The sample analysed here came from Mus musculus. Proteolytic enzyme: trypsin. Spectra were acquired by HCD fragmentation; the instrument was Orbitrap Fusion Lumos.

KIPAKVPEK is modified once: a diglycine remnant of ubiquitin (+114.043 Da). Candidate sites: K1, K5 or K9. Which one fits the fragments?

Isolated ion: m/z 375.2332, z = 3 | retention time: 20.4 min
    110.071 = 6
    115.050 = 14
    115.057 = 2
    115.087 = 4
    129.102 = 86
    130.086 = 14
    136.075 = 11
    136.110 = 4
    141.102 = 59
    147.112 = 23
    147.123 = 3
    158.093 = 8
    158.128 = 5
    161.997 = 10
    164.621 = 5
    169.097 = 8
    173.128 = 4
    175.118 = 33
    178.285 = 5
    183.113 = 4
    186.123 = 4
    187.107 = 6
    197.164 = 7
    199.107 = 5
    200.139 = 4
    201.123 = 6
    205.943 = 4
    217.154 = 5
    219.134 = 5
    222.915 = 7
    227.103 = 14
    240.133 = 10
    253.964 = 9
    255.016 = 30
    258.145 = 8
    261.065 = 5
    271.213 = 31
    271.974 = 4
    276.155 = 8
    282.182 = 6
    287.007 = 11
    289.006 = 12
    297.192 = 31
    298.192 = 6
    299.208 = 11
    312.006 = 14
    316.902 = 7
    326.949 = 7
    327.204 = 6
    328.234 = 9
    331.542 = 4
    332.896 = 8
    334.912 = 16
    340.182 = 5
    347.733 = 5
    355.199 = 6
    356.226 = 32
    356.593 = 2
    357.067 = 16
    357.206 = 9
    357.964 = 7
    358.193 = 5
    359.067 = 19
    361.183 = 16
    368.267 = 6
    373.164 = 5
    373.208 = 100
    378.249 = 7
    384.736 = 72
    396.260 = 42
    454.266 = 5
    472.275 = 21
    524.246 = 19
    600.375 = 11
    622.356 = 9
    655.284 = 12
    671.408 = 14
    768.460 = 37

The evidence from b2 at 356.226, y7++ at 384.736 and y7 at 768.460 fits K1 and not K5. For y3 at 373.208, y7++ at 384.736 and y7 at 768.460, K1 gives a match and placement on K9 gives none. The answer is K1, corresponding to K[GG]IPAKVPEK.

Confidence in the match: 99%
What each peak is:
m/z 373.208: y3
m/z 129.102: y1-H2O
m/z 384.736: y7++
m/z 396.260: internal-PAKV
m/z 768.460: y7
m/z 356.226: b2
m/z 297.192: internal-PAK
m/z 147.112: y1
m/z 472.275: y4
m/z 671.408: y6
m/z 130.086: y1-NH3
m/z 299.208: internal-AKV
m/z 600.375: y5
m/z 328.234: a2
m/z 622.356: internal-PAKVPE
m/z 258.145: y2-H2O
m/z 276.155: y2
m/z 282.182: internal-IPA
m/z 327.204: y6-H2O++
m/z 187.107: y3++
m/z 355.199: y3-H2O
m/z 454.266: y4-H2O